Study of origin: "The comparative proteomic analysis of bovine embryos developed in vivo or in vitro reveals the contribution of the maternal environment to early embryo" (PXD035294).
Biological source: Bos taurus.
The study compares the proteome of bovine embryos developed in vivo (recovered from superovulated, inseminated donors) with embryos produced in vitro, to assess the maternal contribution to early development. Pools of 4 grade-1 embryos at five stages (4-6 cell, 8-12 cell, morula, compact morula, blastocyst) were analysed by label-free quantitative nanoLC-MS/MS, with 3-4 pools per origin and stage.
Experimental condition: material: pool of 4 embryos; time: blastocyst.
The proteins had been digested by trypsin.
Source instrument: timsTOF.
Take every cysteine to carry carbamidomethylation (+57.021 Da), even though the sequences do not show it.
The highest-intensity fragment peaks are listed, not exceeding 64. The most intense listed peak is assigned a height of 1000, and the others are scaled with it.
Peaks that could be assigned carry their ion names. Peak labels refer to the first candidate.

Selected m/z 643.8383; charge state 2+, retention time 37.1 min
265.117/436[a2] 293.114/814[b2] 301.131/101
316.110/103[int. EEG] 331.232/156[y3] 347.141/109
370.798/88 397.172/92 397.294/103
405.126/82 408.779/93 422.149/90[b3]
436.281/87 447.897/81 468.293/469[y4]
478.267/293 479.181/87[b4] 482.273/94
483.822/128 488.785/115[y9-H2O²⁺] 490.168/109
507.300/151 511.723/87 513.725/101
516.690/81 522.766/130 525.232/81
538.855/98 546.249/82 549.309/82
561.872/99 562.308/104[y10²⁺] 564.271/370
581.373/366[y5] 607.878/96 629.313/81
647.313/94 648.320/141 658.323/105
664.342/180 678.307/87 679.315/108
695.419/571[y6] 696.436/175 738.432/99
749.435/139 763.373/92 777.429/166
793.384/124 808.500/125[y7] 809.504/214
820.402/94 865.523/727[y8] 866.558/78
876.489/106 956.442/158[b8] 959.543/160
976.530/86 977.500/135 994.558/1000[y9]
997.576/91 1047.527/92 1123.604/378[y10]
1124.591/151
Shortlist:
1. YEEGINIHLAK (almost certain, 99%)
PTMs: none; Molecular formula: C58H91N15O18; Precursor mass error: -3.6 ppm; Explained intensity: 50%; Cleavages seen: 8 of 10; Protein match: Cleavage stimulation factor subunit 3 (CSTF3, A5PJR5); Position in protein: 193-203